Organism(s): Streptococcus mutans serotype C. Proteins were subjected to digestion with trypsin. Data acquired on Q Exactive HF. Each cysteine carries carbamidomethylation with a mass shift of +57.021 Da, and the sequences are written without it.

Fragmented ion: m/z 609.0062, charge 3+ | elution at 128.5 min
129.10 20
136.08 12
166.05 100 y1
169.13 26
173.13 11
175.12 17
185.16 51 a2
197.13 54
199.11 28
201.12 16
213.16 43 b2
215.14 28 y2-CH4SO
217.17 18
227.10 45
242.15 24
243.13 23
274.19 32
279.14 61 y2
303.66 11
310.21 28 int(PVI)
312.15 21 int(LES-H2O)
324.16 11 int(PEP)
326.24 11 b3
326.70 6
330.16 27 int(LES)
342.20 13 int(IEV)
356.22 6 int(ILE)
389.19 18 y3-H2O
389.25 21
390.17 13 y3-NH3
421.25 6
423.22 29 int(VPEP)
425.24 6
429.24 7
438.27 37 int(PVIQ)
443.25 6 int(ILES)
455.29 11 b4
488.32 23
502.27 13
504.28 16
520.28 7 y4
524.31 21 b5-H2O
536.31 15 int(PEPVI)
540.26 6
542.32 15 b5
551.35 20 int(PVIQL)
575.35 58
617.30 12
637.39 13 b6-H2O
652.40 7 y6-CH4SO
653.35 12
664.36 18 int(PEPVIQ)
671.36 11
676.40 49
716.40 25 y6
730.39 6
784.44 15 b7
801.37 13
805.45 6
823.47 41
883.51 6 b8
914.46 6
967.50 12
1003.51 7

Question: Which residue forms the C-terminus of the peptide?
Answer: Residue: methionine (M).

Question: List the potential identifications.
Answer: VILESIEVPEPVIQLM(+15.99) (confidence 0.99)

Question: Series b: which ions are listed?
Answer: b2, b3, b4, b5, b7 and b8.